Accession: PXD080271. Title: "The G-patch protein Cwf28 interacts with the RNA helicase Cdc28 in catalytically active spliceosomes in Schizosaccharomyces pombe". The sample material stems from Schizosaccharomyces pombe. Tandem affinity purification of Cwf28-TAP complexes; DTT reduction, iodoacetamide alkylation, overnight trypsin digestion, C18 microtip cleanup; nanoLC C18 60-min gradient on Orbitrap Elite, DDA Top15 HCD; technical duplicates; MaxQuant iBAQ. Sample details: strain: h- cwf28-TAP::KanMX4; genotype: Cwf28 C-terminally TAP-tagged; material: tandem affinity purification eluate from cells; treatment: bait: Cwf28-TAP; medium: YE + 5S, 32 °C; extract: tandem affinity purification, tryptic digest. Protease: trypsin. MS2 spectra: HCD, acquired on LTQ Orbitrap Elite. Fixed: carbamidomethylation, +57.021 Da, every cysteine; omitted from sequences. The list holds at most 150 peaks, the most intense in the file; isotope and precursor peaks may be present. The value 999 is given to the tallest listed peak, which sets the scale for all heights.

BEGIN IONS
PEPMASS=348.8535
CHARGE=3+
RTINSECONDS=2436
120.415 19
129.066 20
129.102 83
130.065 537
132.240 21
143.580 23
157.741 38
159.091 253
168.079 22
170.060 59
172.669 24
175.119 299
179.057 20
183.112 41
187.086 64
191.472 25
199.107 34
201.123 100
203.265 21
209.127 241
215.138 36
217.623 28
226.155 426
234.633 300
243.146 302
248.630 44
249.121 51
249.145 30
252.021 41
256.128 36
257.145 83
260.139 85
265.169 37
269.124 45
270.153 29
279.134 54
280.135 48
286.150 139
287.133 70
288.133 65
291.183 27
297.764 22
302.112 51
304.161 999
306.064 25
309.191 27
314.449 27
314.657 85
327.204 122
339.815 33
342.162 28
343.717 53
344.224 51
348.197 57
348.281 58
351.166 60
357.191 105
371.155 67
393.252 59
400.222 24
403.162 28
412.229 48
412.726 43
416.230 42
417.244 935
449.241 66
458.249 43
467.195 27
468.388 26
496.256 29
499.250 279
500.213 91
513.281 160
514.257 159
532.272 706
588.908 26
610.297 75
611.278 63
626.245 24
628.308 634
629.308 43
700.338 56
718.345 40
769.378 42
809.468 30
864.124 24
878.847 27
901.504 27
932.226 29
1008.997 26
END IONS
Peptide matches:
  KPTWDLER, 0.99
Chemical formula: C47H73N13O14 | Theoretical neutral mass: 1043.5400 Da | Cleavages seen: 6 of 7 | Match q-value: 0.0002 | Protein match: Pre-mRNA-splicing factor cwf18 (cwf18, Q9UU80) | Species: Schizosaccharomyces pombe | Measured neutral mass: 1043.539 Da
Peaks accounted for:
143.58  y2-H2O 2+
159.09  W immonium
175.12  y1
199.11  int(PT)
209.13  y3 2+
226.16  b2
248.63  b4-NH3 2+
257.15  b4 2+
260.14  int(TW-CO)
286.15  y2-H2O
287.13  y2-NH3
288.13  int(TW)
302.11  int(WD)
304.16  y2
309.19  b3-H2O
314.66  b5 2+
327.20  b3
351.17  y5-NH3 2+
400.22  y3-NH3
403.16  int(TWD)
417.24  y3
496.26  b4-NH3
500.21  int(PTWD)
513.28  b4
514.26  y4-H2O
532.27  y4
610.30  b5-H2O
611.28  b5-NH3
628.31  b5
629.31  b5 13C
700.34  y5-H2O
718.35  y5